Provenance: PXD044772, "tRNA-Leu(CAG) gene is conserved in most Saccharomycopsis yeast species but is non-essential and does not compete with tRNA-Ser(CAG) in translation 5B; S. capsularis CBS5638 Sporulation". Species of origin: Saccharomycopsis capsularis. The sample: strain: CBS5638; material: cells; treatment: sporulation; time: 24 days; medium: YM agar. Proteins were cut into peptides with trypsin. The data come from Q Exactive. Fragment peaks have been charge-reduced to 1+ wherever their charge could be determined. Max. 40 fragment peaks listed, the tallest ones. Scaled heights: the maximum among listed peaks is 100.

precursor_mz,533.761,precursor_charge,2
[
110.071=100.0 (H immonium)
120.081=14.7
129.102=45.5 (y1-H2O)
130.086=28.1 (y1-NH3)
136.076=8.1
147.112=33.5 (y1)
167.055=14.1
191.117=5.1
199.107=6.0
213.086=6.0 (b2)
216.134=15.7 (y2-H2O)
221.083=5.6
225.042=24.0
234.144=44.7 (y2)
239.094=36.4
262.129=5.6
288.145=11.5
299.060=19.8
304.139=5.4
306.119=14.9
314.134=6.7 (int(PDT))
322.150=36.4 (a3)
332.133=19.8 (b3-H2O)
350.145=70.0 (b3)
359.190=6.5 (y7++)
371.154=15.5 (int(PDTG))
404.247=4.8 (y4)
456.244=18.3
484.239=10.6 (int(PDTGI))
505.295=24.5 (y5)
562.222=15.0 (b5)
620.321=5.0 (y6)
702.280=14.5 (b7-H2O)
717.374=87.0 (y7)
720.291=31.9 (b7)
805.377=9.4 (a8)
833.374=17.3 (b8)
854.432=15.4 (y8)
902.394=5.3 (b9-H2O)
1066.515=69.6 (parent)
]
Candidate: [-17.0265]-QTHPDTGISK
Confidence in the match: 0.99
PTMs: cyclisation to pyroglutamate on the N-terminus
Molecular formula: C45H71N13O17
Calculated mass: 1065.5091 Da
Matched intensity: 80%
Backbone bonds with an ion: 8 of 9
Observed mass: 1065.507 Da